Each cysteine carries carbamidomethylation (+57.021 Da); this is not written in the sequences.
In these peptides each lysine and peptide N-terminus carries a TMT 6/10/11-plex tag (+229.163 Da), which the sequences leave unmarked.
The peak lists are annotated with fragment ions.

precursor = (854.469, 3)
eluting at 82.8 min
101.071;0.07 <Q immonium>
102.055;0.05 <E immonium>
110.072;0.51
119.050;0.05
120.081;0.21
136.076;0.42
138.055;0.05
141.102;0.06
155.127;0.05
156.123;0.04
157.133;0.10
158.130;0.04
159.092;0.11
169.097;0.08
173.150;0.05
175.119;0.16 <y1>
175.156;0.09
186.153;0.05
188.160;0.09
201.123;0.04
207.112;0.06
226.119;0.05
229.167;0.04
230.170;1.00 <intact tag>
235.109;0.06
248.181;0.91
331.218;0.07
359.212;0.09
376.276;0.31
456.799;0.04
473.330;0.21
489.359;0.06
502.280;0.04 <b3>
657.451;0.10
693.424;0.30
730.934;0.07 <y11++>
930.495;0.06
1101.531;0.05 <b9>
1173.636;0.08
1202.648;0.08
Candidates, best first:
1) GSQLGNAEDLQKSLAELSSR 0.60
Measured neutral mass: 2560.385 Da

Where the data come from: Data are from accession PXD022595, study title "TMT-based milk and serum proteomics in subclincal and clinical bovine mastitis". Organism(s): Bos taurus. Recorded for this sample: material: serum. Peptides were generated by digestion with trypsin. Acquisition was done on Q Exactive.